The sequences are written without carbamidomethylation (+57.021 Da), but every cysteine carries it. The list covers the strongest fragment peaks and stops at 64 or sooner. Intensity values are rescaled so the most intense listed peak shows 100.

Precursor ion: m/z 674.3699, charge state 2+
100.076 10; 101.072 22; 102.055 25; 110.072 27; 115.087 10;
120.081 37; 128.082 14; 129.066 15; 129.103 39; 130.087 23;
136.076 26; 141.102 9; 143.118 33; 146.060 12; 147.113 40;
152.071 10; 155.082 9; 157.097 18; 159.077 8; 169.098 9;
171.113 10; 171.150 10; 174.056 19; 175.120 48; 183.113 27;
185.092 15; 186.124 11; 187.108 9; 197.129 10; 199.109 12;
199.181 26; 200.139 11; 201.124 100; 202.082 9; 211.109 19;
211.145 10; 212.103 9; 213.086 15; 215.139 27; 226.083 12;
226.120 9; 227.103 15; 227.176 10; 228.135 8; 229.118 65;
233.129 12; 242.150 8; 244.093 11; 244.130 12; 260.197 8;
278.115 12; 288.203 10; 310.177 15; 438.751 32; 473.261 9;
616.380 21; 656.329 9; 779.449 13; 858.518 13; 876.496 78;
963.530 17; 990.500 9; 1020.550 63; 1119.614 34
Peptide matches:
- EVVGSPYSQIIR (0.99)
Matched intensity: 57%
Cleavages seen: 8 of 11
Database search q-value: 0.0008
Observed mass: 1346.725 Da
Order taken from the database: E1-V2, S8-I10
What each peak is: a2 = 201.124, y7 = 876.496, b2 = 229.118, y9 = 1020.550, y1 = 175.120, internal VG-CO = 129.103, y10 = 1119.614, y7(2+) = 438.751, internal II-CO = 199.181, imm. Y = 136.076, a1 = 102.055, imm. Q = 101.072, y5 = 616.380, b2-H2O = 211.109, internal VG = 157.097, y8 = 963.530, b3-H2O = 310.177, internal SP = 185.092, y6 = 779.449, internal VGS = 244.130, y2 = 288.203, internal II = 227.176, internal VGS-H2O = 226.120, y8-H2O(2+) = 473.261, internal QI = 242.150

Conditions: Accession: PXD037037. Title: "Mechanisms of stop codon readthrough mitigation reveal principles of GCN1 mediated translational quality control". Species listed for the study: Caenorhabditis elegans and Homo sapiens. Digestion was done with trypsin. For these measurements the instrument was Q Exactive HF and fragmentation was done by HCD.